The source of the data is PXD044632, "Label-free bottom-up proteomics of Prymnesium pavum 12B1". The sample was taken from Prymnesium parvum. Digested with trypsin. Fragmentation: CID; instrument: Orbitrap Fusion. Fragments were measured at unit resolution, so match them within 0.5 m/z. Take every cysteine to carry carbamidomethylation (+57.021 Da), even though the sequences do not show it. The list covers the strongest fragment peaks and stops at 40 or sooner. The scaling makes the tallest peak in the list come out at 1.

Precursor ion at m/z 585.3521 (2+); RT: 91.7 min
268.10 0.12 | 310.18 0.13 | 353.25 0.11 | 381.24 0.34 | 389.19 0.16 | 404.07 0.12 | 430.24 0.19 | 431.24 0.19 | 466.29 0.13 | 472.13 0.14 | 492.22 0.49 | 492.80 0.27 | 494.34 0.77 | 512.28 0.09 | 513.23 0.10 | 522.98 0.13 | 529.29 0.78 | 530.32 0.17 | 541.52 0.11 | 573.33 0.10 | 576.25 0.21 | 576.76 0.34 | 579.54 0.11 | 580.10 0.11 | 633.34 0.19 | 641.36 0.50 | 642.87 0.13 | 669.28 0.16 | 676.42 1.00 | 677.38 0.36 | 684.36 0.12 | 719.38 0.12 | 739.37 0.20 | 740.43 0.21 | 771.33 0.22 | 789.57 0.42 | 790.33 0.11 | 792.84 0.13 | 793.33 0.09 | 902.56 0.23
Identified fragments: {"y6": 676.42, "y5": 529.29, "b5": 494.34, "b6": 641.36, "y7": 789.57, "y6 isotope": 677.38, "b4": 381.24, "precursor-H2O++": 576.76, "y8": 902.56, "y5 isotope": 530.32, "b3": 268.10, "a4": 353.25, "y5-NH3": 512.28}
Candidate sequences:
1. APVLLFPSAVR 0.90
Mods: none
Molecular formula: C56H92N14O13
Calculated mass: 1168.6968 Da
Backbone bonds with an ion: 4 of 10
Species: Prymnesium parvum
Observed mass: 1168.690 Da